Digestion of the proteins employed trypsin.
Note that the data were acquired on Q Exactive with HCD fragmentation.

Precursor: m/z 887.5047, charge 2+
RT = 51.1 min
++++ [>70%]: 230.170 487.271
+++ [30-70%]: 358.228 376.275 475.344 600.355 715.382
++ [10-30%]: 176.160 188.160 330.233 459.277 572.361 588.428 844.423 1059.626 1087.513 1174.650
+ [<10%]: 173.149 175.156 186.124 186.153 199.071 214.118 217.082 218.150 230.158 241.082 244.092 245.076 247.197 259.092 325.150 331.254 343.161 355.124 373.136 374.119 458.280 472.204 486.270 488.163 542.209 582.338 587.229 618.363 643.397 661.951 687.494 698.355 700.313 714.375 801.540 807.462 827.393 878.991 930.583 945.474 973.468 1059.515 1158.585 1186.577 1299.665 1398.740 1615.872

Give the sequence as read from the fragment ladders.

From precursor m/z 887.5047 and charge 2+, the neutral mass comes to 1772.995 Da.

For the y series, read from the C-terminus and start from water plus a proton (19.018):
y1 376.275: +357.257 = K(+229.16)
y2 475.344: +99.069 = V
y3 588.428: +113.084 = L/I
y4 687.494: +99.066 = V
y5 801.540: +114.046 = N
y6 930.583: +129.043 = E
y7 1059.626: +129.043 = E
y8 1174.650: +115.024 = perhaps D
Going from the last y ion to the whole peptide (MH+): 599.35 = a gap, left open

The b series is read from the N-terminus and starts from a proton (1.007):
b1 358.228: +357.221 = Q with the terminal +229.16
b2 487.271: +129.043 = E
b3 600.355: +113.084 = L/I
b4 715.382: +115.027 = perhaps D
b5 844.423: +129.041 = E
b6 973.468: +129.045 = E
b7 1087.513: +114.045 = N
b8 1186.577: +99.064 = V
b9 1299.665: +113.088 = L/I
b10 1398.740: +99.075 = V
From the final b ion to the whole peptide (MH+ minus water): 357.25 = K(+229.16)

Together the steps give [TMT6plex]-QEL<gap 115.027>EENVLVK[TMT6plex], with each open stretch written as its mass. Each L may be isoleucine.

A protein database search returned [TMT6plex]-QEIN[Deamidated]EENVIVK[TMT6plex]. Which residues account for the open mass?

115.027 = N[Deamidated] (calculated 115.027)
Whole peptide: calculated 1772.993 Da, measured 1772.995.

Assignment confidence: very strong, 99%
Explained peaks: 186.12: int(NV-CO), 214.12: int(NV), 217.08: int(N[Deamidated]E-CO), 230.17: cleaved tag, 241.08: int(EE-H2O), 244.09: int(EN), 245.08: int(N[Deamidated]E), 259.09: int(EE), 325.15: int(ENV-H2O), 330.23: a1, 343.16: int(ENV), 355.12: int(EEN-H2O), 358.23: b1, 373.14: int(EEN), 374.12: int(N[Deamidated]EE), 376.28: y1, 459.28: a2, 472.20: int(EENV), 475.34: y2, 487.27: b2, 488.16: int(N[Deamidated]EEN), 572.36: a3, 588.43: y3, 600.36: b3, 687.49: y4, 698.36: b4-NH3, 715.38: b4, 801.54: y5, 827.39: b5-NH3, 844.42: b5, 878.99: precursor-NH3 2+, 930.58: y6, 945.47: a6, 973.47: b6, 1059.52: a7, 1059.63: y7, 1087.51: b7, 1158.59: a8, 1174.65: y8, 1186.58: b8, 1299.67: b9, 1398.74: b10